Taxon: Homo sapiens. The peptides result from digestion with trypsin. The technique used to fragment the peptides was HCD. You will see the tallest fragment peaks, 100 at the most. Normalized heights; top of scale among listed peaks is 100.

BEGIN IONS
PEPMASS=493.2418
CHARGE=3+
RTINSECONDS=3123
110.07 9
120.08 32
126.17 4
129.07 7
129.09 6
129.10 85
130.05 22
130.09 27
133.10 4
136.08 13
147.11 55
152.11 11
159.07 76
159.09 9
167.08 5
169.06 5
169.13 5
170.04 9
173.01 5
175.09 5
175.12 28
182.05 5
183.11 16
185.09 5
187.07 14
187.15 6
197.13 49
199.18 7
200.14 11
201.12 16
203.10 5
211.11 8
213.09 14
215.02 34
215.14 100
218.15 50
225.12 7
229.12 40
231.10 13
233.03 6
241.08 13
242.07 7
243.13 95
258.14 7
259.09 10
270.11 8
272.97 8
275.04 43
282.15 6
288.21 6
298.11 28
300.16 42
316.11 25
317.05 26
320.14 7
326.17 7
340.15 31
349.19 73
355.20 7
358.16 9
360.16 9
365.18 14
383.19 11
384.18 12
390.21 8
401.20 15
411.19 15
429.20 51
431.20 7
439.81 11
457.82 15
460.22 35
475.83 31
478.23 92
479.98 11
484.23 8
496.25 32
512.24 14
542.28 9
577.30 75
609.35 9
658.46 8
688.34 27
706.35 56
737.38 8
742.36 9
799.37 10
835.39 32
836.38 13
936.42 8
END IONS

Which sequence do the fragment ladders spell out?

With a charge of 3+, the precursor at m/z 493.2418 amounts to 1476.704 Da as a neutral molecule.

y series, reading in from the C-terminus, initial value water plus a proton (19.018):
y1 147.11: +128.09 = K
y2 218.15: +71.04 = A
y3 349.19: +131.04 = M
y4 478.23: +129.04 = E
y5 577.30: +99.07 = V
y6 706.35: +129.05 = E
y7 835.39: +129.04 = E
End of the y ladder to MH+: 642.32 = an unread stretch

b series, read from the N-terminus, starting from a proton (1.007):
b2 243.13: +242.12 = possibly E + L/I, or K + N (order not shown)
b3 300.16: +57.03 = G
b4 429.20: +129.04 = E
b5 542.28: +113.08 = L/I

Between the cleavages of b 542.28 and y 835.39, by the precursor mass: 101.05 = T

Putting the steps together: {242.12}GELTEEVEMAK. This is not a full sequence. L stands for leucine or isoleucine, which have the same mass.

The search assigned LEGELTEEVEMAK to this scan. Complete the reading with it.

242.12 = LE (calculated 242.127)
The peptide's calculated mass is 1476.702 Da.

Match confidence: 0.99
Fragment ions: y1 147.11, y2 218.15, y3 349.19, y4 478.23, y5 577.30, y6 706.35, y7 835.39, b2 243.13, b3 300.16, b4 429.20, b5 542.28, y1-H2O 129.10, y1-NH3 130.09, y2-H2O 200.14, y2-NH3 201.12, y4-H2O 460.22, y6-H2O 688.34, b2-H2O 225.12, b3-H2O 282.15, b4-H2O 411.19, a2 215.14, a4 401.20, internal-EG-H2O 169.06, internal-EG 187.07, internal-TE-CO 203.10, internal-EV-H2O 211.11, internal-TE-H2O 213.09, internal-EV 229.12, internal-TE 231.10, internal-EE-H2O 241.08, internal-EE 259.09, internal-EGE-H2O 298.11, internal-EGE 316.11, internal-EEV-H2O 340.15, internal-EEV 358.16, internal-VEM 360.16